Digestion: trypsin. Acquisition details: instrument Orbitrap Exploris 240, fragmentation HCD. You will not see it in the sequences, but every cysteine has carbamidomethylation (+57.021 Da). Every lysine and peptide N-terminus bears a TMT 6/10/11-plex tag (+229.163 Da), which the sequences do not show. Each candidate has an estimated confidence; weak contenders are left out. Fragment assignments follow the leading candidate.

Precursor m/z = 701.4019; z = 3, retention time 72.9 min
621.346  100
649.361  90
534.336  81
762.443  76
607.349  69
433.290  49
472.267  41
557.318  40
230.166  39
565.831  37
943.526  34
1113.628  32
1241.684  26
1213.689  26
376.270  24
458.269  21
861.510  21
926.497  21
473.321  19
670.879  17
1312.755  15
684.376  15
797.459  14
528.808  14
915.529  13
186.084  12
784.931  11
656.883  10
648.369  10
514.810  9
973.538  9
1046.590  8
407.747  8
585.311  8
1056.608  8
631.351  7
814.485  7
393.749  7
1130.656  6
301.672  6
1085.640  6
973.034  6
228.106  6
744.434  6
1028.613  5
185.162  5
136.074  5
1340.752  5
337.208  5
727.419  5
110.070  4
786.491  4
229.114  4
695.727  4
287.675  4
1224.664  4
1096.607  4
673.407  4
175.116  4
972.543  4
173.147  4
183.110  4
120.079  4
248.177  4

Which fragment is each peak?
376.270 -> y1+ +K | 433.290 -> y2+ +G | 534.336 -> y3+ +T | 649.361 -> y4+ +D | 762.443 -> y5+ +L | 861.510 -> y6+ +V | 1046.590 -> y8+ +GQ | 301.672 -> b3++ +SRE | 814.485 -> b5+ +VL | 407.747 -> b5++ | 943.526 -> b6+ +E | 472.267 -> b6++ | 1056.608 -> b7+ +L | 528.808 -> b7++ | 1113.628 -> b8+ +G | 557.318 -> b8++ | 1241.684 -> b9+ +Q | 621.346 -> b9++ | 1340.752 -> b10+ +V | 670.879 -> b10++ | 727.419 -> b11++ +L | 784.931 -> b12++ +D | 631.351 -> y4-H2O+ | 744.434 -> y5-H2O+ | 972.543 -> y7-NH3+ | 585.311 -> b3-NH3+ | 684.376 -> b4-NH3+ | 797.459 -> b5-NH3+ | 926.497 -> b6-NH3+ | 1096.607 -> b8-NH3+ | 1224.664 -> b9-NH3+ | 786.491 -> a5+ | 915.529 -> a6+ | 1028.613 -> a7+ | 1085.640 -> a8+ | 1213.689 -> a9+ | 1312.755 -> a10+ | 695.727 -> precursor-NH3+++ | 186.084 -> int. GQ | 229.114 -> int. EV | 230.166 -> cleaved tag

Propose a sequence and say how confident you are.
SREVLELGQVLDTGK
Conf.: 0.99
Lower-ranked matches: none close

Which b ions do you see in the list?
b3, b5, b6, b7, b8, b9, b10, b11 and b12.